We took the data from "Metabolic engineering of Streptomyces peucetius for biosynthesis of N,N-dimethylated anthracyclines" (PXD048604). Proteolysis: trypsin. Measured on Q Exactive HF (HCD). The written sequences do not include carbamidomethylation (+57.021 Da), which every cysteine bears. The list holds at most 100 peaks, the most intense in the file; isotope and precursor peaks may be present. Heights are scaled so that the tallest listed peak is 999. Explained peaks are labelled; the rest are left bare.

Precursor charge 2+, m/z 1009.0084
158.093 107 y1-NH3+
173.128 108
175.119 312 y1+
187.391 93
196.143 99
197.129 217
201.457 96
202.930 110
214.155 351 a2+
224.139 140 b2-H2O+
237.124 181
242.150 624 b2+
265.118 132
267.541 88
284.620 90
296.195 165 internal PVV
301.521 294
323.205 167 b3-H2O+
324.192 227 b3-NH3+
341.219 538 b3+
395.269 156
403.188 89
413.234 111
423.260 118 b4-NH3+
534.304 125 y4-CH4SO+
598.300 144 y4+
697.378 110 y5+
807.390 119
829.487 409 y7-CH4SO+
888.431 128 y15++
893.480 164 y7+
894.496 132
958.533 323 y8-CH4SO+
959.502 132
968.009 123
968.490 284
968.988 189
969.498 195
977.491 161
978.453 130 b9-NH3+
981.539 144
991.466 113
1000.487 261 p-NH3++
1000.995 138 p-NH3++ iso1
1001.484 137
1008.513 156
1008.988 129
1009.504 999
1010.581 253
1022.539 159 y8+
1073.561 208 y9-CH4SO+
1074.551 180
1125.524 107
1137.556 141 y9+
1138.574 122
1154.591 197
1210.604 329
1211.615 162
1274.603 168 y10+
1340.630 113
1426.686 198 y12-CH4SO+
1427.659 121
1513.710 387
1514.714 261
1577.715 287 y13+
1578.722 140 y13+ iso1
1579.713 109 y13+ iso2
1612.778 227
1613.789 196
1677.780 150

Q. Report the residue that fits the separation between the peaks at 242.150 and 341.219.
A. The separation is 99.069, consistent with valine (V) at residue mass 99.068.

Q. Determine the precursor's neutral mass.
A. 2016.002 Da, obtained as 2 × (m/z − 1.00728).

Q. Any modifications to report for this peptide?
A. Yes (oxidation on M14).

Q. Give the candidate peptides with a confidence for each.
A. QLVVSSEHDEPVVM(ox)YLR, 99%

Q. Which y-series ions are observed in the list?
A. y1, y4, y5, y7, y8, y9, y10, y13 and y15.